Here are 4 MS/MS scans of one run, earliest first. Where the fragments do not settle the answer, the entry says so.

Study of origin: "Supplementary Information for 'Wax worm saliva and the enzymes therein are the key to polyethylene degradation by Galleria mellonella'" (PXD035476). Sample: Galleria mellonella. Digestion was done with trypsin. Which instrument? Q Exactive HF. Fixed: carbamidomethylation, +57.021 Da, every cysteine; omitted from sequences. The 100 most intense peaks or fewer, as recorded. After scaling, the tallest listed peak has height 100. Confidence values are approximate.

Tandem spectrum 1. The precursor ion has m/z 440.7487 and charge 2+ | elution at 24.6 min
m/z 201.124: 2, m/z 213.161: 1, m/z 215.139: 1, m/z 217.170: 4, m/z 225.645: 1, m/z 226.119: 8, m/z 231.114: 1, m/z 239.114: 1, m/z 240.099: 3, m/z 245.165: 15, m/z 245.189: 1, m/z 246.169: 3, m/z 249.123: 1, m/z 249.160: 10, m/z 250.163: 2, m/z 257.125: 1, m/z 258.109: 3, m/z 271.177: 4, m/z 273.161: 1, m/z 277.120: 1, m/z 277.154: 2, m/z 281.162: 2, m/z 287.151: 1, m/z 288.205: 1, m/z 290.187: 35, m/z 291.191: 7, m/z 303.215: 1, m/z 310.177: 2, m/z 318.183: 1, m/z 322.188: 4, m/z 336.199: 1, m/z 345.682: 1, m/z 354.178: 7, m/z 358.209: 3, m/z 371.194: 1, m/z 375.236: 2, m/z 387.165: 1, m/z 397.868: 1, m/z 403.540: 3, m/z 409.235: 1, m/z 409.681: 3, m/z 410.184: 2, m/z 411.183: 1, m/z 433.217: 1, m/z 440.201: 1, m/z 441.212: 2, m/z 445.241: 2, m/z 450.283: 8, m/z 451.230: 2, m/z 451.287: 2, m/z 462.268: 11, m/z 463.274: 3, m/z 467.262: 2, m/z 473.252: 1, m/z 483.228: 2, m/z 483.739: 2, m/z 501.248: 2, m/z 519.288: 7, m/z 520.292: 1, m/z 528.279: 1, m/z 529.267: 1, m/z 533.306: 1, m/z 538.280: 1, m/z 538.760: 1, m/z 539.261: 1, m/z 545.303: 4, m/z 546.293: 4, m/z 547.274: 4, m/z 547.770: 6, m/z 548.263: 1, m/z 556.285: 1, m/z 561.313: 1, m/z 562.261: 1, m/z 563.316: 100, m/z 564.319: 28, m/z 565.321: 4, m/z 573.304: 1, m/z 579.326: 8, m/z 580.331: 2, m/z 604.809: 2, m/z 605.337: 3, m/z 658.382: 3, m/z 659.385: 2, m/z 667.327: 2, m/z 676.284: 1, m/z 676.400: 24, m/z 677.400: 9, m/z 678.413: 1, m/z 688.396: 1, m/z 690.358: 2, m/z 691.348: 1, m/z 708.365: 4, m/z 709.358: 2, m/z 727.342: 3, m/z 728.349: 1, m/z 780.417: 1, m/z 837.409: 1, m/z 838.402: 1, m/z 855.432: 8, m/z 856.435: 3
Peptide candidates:
1) VLELDYK with an M+1 precursor | 40%
Observed mass: 879.483 Da (M+1 peak)
Fragment annotation: 213.16 = b2+ | 310.18 = y2+ | 538.28 = y4+ | 667.33 = y5+ | 780.42 = y6+

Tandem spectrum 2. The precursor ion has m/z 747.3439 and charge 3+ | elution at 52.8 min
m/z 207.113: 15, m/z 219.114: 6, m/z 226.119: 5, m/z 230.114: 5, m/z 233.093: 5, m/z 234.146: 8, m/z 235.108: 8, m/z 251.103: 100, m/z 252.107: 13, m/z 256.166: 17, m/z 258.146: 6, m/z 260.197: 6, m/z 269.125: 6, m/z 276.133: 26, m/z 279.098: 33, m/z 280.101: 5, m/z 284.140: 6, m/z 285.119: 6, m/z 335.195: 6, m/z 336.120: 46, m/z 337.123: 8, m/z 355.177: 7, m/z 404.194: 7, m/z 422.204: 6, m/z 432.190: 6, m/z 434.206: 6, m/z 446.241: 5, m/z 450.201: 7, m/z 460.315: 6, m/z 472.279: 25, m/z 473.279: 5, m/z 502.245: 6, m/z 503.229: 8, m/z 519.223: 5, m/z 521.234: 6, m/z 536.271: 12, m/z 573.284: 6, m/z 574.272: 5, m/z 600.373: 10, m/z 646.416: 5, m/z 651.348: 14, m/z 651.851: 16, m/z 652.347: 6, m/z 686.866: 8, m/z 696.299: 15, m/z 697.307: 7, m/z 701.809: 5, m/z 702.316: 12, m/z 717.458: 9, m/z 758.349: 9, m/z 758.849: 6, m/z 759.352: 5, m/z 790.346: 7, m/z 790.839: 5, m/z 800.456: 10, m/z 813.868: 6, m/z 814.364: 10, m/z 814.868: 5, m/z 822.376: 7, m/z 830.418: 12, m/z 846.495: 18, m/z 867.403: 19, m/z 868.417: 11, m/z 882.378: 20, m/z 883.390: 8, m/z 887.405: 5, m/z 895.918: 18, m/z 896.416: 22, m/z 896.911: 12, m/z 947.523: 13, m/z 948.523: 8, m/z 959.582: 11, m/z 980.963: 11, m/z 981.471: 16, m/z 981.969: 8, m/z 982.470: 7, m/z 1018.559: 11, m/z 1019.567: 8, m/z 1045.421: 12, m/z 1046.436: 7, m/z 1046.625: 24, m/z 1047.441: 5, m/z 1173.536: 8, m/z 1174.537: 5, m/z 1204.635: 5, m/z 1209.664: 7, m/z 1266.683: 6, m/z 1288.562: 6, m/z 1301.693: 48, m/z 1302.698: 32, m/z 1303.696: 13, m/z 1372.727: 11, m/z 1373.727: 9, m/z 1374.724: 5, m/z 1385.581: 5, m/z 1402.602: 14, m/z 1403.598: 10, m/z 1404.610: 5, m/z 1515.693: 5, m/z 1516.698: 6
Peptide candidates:
1) DYGLFQINDKYWCSNTSK with an M+1 precursor | 99%
Molecular formula: C100H143N25O32S | Bond coverage: 13 of 17 | Observed mass: 2239.010 Da (M+1 peak) | Residues the ladder does not order: D1-Y2, K10-Y11, S14-N15, S17-K18
Fragment annotation: 234.15 = y2+ | 251.10 = a2+ | 252.11 = a2+ iso1 | 279.10 = b2+ | 280.10 = b2+ iso1 | 335.20 = y3+ | 336.12 = b3+ | 337.12 = b3+ iso1 | 446.24 = int GLFQ | 521.23 = int NDKY | 536.27 = y5+ | 696.30 = y6+ | 697.31 = y6+ iso1 | 701.81 = y11++ | 702.32 = y11++ iso1 | 758.35 = y12++ | 758.85 = y12++ iso1 | 759.35 = y12++ iso2 | 813.87 = y13-NH3++ | 814.36 = y13-NH3++ iso1 | 814.87 = y13-NH3++ iso2 | 822.38 = y13++ | 882.38 = y7+ | 887.41 = y14-NH3++ | 895.92 = y14++ | 896.42 = y14++ iso1 | 896.91 = y14++ iso2 | 980.96 = y16++ | 981.47 = y16++ iso1 | 981.97 = y16++ iso2 | 982.47 = y16++ iso3 | 1173.54 = y9+ | 1174.54 = y9+ iso1 | 1288.56 = y10+ | 1385.58 = y11-NH3+ | 1402.60 = y11+ | 1403.60 = y11+ iso1 | 1404.61 = y11+ iso2 | 1515.69 = y12+ | 1516.70 = y12+ iso1

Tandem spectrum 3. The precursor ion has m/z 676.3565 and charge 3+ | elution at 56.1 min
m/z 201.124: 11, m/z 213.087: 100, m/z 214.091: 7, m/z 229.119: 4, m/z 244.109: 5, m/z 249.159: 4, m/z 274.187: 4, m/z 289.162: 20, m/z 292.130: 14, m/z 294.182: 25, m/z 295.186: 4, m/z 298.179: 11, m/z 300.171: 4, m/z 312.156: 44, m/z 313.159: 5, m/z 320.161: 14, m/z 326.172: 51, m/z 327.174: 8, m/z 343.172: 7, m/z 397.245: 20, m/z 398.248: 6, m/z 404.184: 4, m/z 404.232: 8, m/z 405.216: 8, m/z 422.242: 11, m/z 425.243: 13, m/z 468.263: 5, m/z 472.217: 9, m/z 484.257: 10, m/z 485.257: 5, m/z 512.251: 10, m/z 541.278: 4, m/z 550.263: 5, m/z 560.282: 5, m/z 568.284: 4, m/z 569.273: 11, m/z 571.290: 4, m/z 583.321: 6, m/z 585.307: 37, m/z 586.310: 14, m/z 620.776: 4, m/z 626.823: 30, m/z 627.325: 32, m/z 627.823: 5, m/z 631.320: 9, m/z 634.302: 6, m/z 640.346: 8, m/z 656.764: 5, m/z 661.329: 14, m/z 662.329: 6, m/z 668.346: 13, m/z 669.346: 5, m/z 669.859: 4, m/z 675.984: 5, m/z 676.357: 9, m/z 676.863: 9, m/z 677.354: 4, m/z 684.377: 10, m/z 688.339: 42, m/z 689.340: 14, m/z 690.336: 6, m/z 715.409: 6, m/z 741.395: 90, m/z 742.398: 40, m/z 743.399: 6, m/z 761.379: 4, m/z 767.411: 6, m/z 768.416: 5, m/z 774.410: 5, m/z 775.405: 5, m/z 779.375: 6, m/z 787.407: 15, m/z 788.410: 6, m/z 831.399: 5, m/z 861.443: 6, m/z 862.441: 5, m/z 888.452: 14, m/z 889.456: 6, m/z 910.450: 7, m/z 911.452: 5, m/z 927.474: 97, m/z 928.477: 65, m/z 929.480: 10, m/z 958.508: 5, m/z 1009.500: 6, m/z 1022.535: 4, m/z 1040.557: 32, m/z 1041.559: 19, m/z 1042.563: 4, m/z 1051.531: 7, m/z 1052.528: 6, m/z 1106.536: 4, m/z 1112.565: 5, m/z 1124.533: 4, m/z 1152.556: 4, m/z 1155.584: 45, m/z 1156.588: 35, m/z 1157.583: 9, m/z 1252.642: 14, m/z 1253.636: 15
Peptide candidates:
1) VGYVIDNLTYTVGNLDNR with an M+1 precursor | 90%
Molecular formula: C89H140N24O30 | Bond coverage: 10 of 17 | Taxon: Galleria mellonella | Observed mass: 2026.048 Da (M+1 peak) | Residues the ladder does not order: V1-Y3, V4-N7, N14-L15, N17-R18
Fragment annotation: 289.16 = y2+ | 320.16 = b3+ | 404.18 = y3+ | 568.28 = y10-NH3++ | 631.32 = y5+ | 688.34 = y6+ | 689.34 = y6+ iso1 | 761.38 = b7+ | 787.41 = y7+ | 788.41 = y7+ iso1 | 888.45 = y8+ | 889.46 = y8+ iso1 | 958.51 = b9-NH3+ | 1051.53 = y9+ | 1052.53 = y9+ iso1 | 1152.56 = y10+

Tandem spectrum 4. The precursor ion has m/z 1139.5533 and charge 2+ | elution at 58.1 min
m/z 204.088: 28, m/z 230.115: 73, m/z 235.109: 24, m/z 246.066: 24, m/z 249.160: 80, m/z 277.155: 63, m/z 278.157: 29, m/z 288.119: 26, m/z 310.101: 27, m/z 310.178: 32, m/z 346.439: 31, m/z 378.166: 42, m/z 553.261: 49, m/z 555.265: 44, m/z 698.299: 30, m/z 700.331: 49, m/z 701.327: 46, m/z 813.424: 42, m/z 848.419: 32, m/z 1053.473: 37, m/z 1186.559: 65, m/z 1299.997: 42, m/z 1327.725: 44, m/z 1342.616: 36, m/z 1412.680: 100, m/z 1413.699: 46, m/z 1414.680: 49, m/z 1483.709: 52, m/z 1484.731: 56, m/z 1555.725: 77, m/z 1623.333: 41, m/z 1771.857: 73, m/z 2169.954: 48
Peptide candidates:
1) YLTQSEAANLDQELFNEYK with an M+2 precursor | 90%
Molecular formula: C101H150N24O36 | Bond coverage: 7 of 18 | Taxon: Galleria mellonella | Observed mass: 2277.092 Da (M+2 peak) | Residues the ladder does not order: Y1-L2, T3-A7, N9-E13, N16-E17, Y18-K19
Fragment annotation: 249.16 = a2+ | 277.16 = b2+ | 278.16 = b2+ iso1 | 288.12 = int SEA | 310.18 = y2+ | 553.26 = y4+ | 700.33 = y5+ | 813.42 = y6+ | 1053.47 = y8-NH3+ | 1412.68 = y11+ | 1483.71 = y12+